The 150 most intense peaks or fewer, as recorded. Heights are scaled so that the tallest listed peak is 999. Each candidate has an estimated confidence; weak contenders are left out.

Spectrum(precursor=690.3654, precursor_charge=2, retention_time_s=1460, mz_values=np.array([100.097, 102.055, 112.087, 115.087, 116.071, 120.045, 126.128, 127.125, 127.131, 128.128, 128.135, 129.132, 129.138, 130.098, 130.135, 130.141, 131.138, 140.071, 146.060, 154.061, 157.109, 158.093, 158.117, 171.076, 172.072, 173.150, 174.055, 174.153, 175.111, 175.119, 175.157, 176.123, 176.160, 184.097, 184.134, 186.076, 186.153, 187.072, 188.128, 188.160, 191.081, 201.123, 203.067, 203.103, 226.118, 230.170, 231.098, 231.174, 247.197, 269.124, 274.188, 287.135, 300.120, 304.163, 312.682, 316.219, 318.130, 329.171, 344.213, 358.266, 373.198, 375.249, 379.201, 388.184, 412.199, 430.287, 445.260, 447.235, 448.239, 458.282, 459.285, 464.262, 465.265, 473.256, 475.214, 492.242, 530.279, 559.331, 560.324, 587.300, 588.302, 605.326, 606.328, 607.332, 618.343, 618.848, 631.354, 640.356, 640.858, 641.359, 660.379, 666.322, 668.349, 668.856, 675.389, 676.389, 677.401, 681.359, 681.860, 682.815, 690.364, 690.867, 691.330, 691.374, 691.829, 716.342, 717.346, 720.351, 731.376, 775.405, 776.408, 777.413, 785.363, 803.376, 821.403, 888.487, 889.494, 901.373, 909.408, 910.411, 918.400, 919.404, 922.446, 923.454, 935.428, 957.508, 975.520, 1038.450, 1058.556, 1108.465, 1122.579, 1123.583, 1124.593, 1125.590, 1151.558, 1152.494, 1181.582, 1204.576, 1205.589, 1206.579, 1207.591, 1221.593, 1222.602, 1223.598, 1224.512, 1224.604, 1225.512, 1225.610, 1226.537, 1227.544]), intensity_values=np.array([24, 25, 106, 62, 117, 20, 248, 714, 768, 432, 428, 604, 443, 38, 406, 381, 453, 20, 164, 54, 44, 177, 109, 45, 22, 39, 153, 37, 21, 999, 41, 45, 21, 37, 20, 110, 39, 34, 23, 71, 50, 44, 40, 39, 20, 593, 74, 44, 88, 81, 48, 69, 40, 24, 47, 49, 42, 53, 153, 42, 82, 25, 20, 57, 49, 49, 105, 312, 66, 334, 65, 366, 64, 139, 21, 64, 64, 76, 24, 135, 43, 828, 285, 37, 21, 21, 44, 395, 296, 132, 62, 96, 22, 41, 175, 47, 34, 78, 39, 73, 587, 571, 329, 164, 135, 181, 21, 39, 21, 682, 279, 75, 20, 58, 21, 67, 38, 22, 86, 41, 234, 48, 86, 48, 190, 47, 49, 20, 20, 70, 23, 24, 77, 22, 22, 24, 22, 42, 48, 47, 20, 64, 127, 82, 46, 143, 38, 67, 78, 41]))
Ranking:
* (+229.16)-K(+100.02)TTDISTER, 0.90
PTMs: a TMT 6/10/11-plex tag on the N-terminus and succinylation on K1
Chemical formula: C54[13C]4H99N14[15N]O23
Error: +1.4 ppm
Intensity explained: 61%
Protein: Titin (Ttn, A2ASS6)
Species: Mus musculus
Measured neutral mass: 1378.716 Da
Residues whose order the peaks leave open: none
Explained peaks: 102.06 = immonium E, 112.09 = immonium R-NH3, 126.13 = reporter, 127.13 = reporter, 127.13 = reporter, 128.13 = reporter, 128.14 = reporter, 129.13 = reporter, 129.14 = reporter, 130.14 = reporter, 130.14 = reporter, 131.14 = reporter, 157.11 = y1-H2O, 158.09 = y1-NH3, 175.12 = y1, 176.12 = y1 M+1, 230.17 = cleaved tag, 231.17 = cleaved tag M+1, 287.14 = y2-NH3, 300.12 = internal TTD-H2O, 304.16 = y2, 318.13 = internal TTD, 379.20 = b4-H2O²⁺, 388.18 = y3-NH3, 430.29 = a1, 458.28 = b1, 459.29 = b1 M+1, 475.21 = y4-NH3, 492.24 = y4, 530.28 = b7-NH3²⁺, 559.33 = b2, 605.33 = y5, 606.33 = y5 M+1, 607.33 = y5 M+2, 660.38 = b3, 681.36 = prec-H2O²⁺, 681.86 = prec-H2O²⁺ M+1, 690.36 = prec²⁺, 690.87 = prec²⁺ M+1, 691.37 = prec²⁺ M+2, 720.35 = y6, 775.41 = b4, 776.41 = b4 M+1, 777.41 = b4 M+2, 821.40 = y7, 888.49 = b5, 889.49 = b5 M+1, 922.45 = y8, 923.45 = y8 M+1, 957.51 = b6-H2O, 975.52 = b6, 1058.56 = b7-H2O

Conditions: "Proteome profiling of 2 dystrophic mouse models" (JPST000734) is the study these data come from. The sample was sourced from Mus musculus. The sample: strain: C57BL/6 background; material: tibialis anterior muscle; health: mixed: healthy and Duchenne muscular dystrophy models; multiplexed genotypes: wild type, mdx, mdx52 (3 mice each); fraction: IEF fraction 22. Digestion: trypsin. Acquisition: HCD on Q Exactive.